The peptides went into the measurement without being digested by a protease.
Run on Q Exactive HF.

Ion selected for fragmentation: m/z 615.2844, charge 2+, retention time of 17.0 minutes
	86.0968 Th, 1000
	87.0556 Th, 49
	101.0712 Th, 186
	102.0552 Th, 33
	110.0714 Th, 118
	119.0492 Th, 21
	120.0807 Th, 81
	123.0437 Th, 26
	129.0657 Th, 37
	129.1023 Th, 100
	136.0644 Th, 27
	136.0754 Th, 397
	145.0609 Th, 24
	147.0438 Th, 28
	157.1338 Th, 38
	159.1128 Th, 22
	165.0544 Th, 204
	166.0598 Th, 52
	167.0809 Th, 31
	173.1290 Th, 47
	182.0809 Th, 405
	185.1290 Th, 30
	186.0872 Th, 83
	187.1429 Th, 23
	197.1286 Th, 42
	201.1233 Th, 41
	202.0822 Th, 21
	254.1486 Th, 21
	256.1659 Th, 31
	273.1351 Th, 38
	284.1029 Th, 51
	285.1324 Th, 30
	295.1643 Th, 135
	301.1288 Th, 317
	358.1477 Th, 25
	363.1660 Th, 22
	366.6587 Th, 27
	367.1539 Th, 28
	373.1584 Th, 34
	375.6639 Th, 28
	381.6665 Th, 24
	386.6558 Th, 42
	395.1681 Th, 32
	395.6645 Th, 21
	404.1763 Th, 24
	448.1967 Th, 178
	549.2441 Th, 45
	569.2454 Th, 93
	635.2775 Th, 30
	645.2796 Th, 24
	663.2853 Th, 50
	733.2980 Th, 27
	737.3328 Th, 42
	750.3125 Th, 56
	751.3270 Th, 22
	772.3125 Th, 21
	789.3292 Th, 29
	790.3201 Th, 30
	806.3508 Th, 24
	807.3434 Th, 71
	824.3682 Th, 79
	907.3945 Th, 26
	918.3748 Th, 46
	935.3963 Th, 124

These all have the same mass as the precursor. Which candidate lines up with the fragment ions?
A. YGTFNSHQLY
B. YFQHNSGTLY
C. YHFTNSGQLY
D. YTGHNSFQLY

It is C, YHFTNSGQLY. b and y ions matched to peaks: 5 for A, 3 for B, 11 for C and 5 for D.

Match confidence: 99%
Ions assigned: 182.08 is y1 | 295.16 is y2 | 301.13 is b2 | 448.20 is b3 | 549.24 is b4 | 663.29 is b5 | 750.31 is b6 | 375.66 is b6^2 | 807.34 is b7 | 404.18 is b7^2 | 935.40 is b8 | 645.28 is b5-H2O | 733.30 is b6-NH3 | 366.66 is b6-H2O^2 | 367.15 is b6-NH3^2 | 789.33 is b7-H2O | 790.32 is b7-NH3 | 395.17 is b7-H2O^2 | 395.66 is b7-NH3^2 | 918.37 is b8-NH3 | 273.14 is a2 | 145.06 is int SG | 186.09 is int GQ | 202.08 is int NS | 285.13 is int HF | 363.17 is int FTN | 86.10 is imm L/I | 87.06 is imm N | 101.07 is imm Q | 110.07 is imm H | 120.08 is imm F | 136.08 is imm Y